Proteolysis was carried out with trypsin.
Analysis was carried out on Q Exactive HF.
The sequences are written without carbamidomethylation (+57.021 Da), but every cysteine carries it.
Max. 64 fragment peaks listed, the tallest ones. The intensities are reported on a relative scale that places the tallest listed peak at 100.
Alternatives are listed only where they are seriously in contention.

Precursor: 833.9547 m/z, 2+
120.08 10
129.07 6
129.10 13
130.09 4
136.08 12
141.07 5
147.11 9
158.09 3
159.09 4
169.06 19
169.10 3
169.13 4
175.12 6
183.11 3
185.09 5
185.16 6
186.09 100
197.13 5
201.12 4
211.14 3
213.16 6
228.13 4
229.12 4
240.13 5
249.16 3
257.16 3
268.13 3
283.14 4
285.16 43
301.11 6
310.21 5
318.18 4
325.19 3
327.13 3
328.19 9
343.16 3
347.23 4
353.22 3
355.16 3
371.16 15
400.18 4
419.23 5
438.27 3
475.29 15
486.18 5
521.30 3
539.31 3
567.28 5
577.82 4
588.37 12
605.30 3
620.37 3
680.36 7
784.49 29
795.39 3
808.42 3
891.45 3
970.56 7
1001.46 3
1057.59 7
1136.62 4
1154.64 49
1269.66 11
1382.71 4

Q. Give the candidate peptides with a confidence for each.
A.
#1 GQVLDPSGEPVIGATVK - almost certain, 99%

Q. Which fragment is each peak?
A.
186.09 b2
1154.64 y12
285.16 b3
784.49 y8
169.06 b2-NH3
475.29 y5
371.16 internal-PSGE
129.10 y1-H2O
588.37 y6
1269.66 y13
328.19 internal-VLD
147.11 y1
970.56 y10
1057.59 y11
185.16 internal-VL-CO
213.16 internal-VL
129.07 internal-GA
197.13 internal-PV
185.09 internal-PS
310.21 internal-PVI
567.28 internal-PSGEPV
577.82 y12++
169.13 internal-PV-CO
201.12 internal-TV
130.09 y1-NH3
228.13 internal-QV
1136.62 y12-H2O
229.12 internal-LD
347.23 y3
183.11 internal-TV-H2O
268.13 b3-NH3
158.09 a2
438.27 internal-PVIGA
257.16 a3